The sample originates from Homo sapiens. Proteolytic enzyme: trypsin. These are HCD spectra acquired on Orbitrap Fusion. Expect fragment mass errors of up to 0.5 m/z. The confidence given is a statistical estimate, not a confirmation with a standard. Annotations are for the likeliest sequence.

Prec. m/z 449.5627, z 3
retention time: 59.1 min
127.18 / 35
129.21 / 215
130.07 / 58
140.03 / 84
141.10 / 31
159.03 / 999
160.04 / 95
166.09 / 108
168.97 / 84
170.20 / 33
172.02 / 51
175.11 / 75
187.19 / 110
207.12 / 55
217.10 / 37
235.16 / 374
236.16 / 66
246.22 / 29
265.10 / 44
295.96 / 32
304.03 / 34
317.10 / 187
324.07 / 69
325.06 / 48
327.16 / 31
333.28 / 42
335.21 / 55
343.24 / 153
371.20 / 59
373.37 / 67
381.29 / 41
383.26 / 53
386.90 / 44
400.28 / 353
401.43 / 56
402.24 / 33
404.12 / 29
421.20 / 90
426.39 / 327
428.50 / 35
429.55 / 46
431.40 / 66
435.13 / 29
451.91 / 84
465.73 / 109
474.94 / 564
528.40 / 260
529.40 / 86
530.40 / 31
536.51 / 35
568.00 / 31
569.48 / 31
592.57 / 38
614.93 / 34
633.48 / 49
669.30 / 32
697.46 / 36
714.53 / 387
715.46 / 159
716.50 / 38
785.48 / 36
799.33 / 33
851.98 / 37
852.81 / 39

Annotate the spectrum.
y1 at 175.11, y2 at 246.22, y3 at 343.24, y4 at 400.28, y5 at 528.40, y6 at 714.53, y7++ at 426.39, y8++ at 474.94, y9++ at 568.00, y4-NH3 at 383.26, a3 at 371.20, b5++ or y8+++ at 317.10, imm W at 159.03, y4 13C at 401.43, y5 13C at 529.40, y6 13C at 715.46

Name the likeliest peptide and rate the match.
[-17.0265]-QTWPHWKGPAR
Confidence: almost certain
Not ruled out: nothing close